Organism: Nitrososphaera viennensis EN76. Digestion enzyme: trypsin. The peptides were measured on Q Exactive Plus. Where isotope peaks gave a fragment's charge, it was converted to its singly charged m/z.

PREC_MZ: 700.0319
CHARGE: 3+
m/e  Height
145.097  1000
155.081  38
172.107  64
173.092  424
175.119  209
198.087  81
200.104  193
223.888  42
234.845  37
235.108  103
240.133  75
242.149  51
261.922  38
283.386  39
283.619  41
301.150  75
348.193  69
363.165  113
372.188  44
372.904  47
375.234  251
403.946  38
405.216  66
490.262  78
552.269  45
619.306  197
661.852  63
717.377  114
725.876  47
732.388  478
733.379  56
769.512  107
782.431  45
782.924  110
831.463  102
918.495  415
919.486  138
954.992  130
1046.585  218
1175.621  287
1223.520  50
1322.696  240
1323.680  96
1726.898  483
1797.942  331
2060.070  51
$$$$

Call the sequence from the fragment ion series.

The precursor at m/z 700.0319 with charge 3+ has a neutral mass of 2097.074 Da.

The y series is read from the C-terminus and starts from water plus a proton (19.018):
y1 175.119: +156.101 = R
y3 375.234: +200.115 = maybe L/I + S, or T + V; order not shown
y4 490.262: +115.028 = D
y5 619.306: +129.044 = E
y6 732.388: +113.082 = L/I
y7 831.463: +99.075 = V
y8 918.495: +87.032 = S
y9 1046.585: +128.090 = K
y10 1175.621: +129.036 = E
y11 1322.696: +147.075 = F
y? 1726.898: +404.202 = a stretch of undetermined residues
y? 1797.942: +71.044 = A
Delta (MH+ - last y): 300.14 = maybe H + Y, or N + W; order not shown

The b series goes from the N-terminus, and its starting value is a proton (1.007):
b2 173.092: +172.085 = maybe A + T; order not shown
b3 301.150: +128.058 = Q
b4 372.188: +71.038 = A

That gives [172.085 Da]QA[404.202 Da]FEKSVLED[200.115 Da]R; these steps do not settle the rest. Mass does not tell L from I, so L stands for either.

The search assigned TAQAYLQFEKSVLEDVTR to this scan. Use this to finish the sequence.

TA accounts for the 172.085 gap (calc. 172.085).
YLQ accounts for the 404.202 gap (calc. 404.206).
VT accounts for the 200.115 gap (calc. 200.116).
Peptide mass: 2097.074 Da (calculated).

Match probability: 0.99
Peak assignments: a(2) 145.097 | y(14) 1726.898 | y(6) 732.388 | b(2) 173.092 | y(8) 918.495 | y(15) 1797.942 | y(10) 1175.621 | y(3) 375.234 | y(11) 1322.696 | y(9) 1046.585 | y(1) 175.119 | y(5) 619.306 | int(AQ) 200.104 | y(16)-NH3²⁺ 954.992 | int(QAY) 363.165 | int(AY) 235.108 | y(7) 831.463 | y(4) 490.262 | b(3) 301.150 | int(AYL) 348.193 | int(YLQ) 405.216 | int(AQ-CO) 172.107 | y(11)²⁺ 661.852 | int(LQ) 242.149 | y(12)²⁺ 725.876 | y(13)²⁺ 782.431 | b(4) 372.188 | b(2)-H2O 155.081